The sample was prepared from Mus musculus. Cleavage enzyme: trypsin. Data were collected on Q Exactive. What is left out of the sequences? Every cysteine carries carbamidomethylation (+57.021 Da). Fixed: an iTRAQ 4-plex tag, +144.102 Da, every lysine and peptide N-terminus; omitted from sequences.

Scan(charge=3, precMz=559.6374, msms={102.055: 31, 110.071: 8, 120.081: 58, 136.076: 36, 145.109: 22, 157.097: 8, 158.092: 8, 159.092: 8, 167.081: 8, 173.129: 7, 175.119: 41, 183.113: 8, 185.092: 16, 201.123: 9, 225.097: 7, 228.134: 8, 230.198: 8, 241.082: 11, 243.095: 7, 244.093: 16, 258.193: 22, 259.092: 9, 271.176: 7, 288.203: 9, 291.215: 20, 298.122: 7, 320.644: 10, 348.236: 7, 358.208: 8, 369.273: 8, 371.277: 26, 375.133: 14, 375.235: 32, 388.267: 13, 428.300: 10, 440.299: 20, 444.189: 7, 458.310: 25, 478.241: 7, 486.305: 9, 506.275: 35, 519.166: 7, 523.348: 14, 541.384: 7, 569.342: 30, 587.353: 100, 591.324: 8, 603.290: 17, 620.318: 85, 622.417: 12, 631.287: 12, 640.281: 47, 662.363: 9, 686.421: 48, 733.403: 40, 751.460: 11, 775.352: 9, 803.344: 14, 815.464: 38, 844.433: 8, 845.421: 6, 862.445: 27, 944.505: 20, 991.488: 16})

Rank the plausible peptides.
LLSEVEELNMSLR
Estimated confidence: 0.99

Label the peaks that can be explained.
587.353 b4, 620.318 y5, 686.421 b5, 175.119 y1, 733.403 y6, 815.464 b6, 506.275 y4, 375.235 y3, 102.055 immonium E, 569.342 b4-H2O, 862.445 y7, 371.277 b2, 458.310 b3, 258.193 b1, 145.109 intact tag, 944.505 b7, 440.299 b3-H2O, 603.290 y5-NH3, 991.488 y8, 241.082 internal-EE-H2O, 259.092 internal-EE, 288.203 y2, 201.123 internal-LS, 844.433 y7-H2O, 228.134 internal-LN, 158.092 y1-NH3, 183.113 internal-LS-H2O, 358.208 y3-NH3, 230.198 a1, 271.176 y2-NH3, 173.129 internal-LS-CO, 845.421 y7-NH3

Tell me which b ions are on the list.
b1, b2, b3, b4, b5, b6 and b7.

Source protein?
Tektin-4 (Tekt4, Q149S1), residues 377 to 389.